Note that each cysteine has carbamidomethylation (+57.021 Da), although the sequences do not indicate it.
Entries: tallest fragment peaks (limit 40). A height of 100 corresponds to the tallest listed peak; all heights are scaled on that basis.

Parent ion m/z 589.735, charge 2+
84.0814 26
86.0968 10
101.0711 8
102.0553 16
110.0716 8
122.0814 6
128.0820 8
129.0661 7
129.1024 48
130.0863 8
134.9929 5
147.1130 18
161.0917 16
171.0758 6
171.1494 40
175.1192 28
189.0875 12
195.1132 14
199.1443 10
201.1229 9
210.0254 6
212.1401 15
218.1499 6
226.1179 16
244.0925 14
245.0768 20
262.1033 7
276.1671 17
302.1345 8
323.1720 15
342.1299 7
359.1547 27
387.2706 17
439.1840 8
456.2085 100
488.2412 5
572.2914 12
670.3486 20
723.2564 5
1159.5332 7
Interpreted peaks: 101.0711 immonium Q | 102.0553 immonium E | 161.0917 a2 | 171.0758 b2-18 | 189.0875 b2 | 244.0925 y2-18 | 245.0768 y2-17 | 262.1033 y2 | 323.1720 int(PPQ) | 342.1299 y3-17 | 359.1547 y3 | 439.1840 y4-17 | 456.2085 y4 | 723.2564 b7
Ranking:
* TSSGNEM(ox)PPQD (0.85)
Chemical formula: C45H71N13O22S; Matched intensity: 41%; Cleavage: one end was not made by the enzyme; Stretches of unproven order: T1-S2, S3-M7, Q10-D11

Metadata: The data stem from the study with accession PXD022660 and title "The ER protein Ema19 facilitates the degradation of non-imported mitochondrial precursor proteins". The study's record names Chlamydomonas reinhardtii and Saccharomyces cerevisiae. Conditions of this sample: material: cell lysate; medium: full medium with 2% glucose; extract: GFP-Trap co-immunoprecipitation, on-bead tryptic digest. Protease for the digest: trypsin. Mass spectrometer: Q Exactive HF. Fragment peaks have been charge-reduced to 1+ wherever their charge could be determined.